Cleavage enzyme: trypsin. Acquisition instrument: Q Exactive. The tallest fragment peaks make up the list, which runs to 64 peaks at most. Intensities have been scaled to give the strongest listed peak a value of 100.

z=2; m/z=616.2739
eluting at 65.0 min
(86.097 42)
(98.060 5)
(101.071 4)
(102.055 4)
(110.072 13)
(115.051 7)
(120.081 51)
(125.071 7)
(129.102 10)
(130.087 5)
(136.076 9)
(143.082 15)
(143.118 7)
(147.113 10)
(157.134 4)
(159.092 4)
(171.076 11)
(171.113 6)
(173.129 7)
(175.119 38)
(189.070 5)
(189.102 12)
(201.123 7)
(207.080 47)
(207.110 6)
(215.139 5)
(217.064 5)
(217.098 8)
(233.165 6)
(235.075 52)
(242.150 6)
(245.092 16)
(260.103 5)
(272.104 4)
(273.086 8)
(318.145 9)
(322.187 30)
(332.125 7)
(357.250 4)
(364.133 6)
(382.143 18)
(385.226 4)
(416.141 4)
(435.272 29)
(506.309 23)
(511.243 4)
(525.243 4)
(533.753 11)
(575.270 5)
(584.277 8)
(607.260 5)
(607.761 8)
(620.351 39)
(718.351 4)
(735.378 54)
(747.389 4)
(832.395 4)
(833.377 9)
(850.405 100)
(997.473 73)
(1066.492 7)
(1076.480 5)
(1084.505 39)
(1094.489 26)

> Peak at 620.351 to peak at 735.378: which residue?
Gap 115.027: aspartate (D), residue mass 115.027.

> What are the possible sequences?
M(ox)SFDDNALFR (confidence 0.99)

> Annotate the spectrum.
850.405 → y7
997.473 → y8
735.378 → y6
235.075 → b2
120.081 → F immonium
207.080 → a2
86.097 → L/I immonium
620.351 → y5
1084.505 → y9
175.119 → y1
322.187 → y2
435.272 → y3
506.309 → y4
382.143 → b3
533.753 → y9-H2O^2
171.076 → b2-CH4SO
318.145 → b3-CH4SO
833.377 → y7-NH3
607.761 → precursor-NH3^2
584.277 → precursor-CH4SO^2
1066.492 → y9-H2O
364.133 → b3-H2O
217.064 → b2-H2O
718.351 → y6-NH3
832.395 → y7-H2O
416.141 → internal-DDNA

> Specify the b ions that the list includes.
b2 and b3.

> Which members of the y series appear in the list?
y1, y2, y3, y4, y5, y6, y7, y8 and y9.

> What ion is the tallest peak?
m/z 850.405 is y7: the last 7 residues (DDNALFR), charge 1+.